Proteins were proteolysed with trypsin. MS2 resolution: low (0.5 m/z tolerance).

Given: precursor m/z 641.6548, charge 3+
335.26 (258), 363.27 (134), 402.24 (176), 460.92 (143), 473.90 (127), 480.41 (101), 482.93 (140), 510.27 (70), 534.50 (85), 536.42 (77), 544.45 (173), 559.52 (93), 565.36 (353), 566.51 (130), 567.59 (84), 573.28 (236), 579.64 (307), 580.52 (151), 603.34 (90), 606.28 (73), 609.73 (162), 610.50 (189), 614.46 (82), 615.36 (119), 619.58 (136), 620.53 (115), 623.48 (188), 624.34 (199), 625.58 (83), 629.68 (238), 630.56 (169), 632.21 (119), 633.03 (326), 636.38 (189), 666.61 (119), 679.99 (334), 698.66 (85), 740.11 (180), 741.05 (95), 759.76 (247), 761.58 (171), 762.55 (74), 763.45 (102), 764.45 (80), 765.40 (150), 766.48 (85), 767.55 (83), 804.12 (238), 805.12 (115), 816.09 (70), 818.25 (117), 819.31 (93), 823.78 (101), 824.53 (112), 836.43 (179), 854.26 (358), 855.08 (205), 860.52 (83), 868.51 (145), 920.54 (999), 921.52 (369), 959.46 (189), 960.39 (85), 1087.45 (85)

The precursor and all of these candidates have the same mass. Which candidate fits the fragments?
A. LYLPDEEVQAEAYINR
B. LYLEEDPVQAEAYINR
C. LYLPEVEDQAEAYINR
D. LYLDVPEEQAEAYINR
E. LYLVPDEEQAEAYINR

Selected: B, LYLEEDPVQAEAYINR.

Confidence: very high
Assignments: 565.36: y4 | 679.99: b12 2+ | 579.64: b10 2+ | 959.46: b8 | 636.38: y5 | 836.43: y7 | 402.24: y3 | 544.45: b9 2+ | 761.58: b13 2+ | 765.40: y6 | 482.93: y8 2+ | 566.51: y4 isotope | 480.41: b8 2+ | 960.39: b8 isotope | 766.48: y6 isotope | 1087.45: b9